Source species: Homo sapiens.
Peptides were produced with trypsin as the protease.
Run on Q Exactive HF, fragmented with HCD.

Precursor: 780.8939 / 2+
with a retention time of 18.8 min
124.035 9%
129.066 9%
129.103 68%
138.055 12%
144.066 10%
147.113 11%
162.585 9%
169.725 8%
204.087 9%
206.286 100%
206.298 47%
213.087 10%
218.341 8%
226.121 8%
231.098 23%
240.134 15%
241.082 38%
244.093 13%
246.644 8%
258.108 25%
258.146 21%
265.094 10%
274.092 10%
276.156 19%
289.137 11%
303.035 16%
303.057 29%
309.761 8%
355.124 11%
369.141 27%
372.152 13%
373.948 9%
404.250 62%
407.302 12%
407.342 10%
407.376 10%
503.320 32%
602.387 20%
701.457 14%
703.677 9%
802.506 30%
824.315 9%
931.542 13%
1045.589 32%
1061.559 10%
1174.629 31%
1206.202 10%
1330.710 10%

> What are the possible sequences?
EEQENETVVVKEK
Certainty: 99%
Next best: nothing close

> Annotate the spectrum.
y1-H2O+ at 129.103; y1+ at 147.113; a2+ at 231.098; b2-H2O+ at 241.082; y2-H2O+ at 258.146; y2+ at 276.156; b3-H2O+ at 369.141; internal QEN at 372.152; y3+ at 404.250; y4+ at 503.320; y5+ at 602.387; y6+ at 701.457; y7+ at 802.506; y8+ at 931.542; y9+ at 1045.589; y10+ at 1174.629

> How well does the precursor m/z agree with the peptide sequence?
Using the theoretical m/z of 780.8912, one obtains an error of +3.4 ppm.

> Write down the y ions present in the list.
y1, y2, y3, y4, y5, y6, y7, y8, y9 and y10.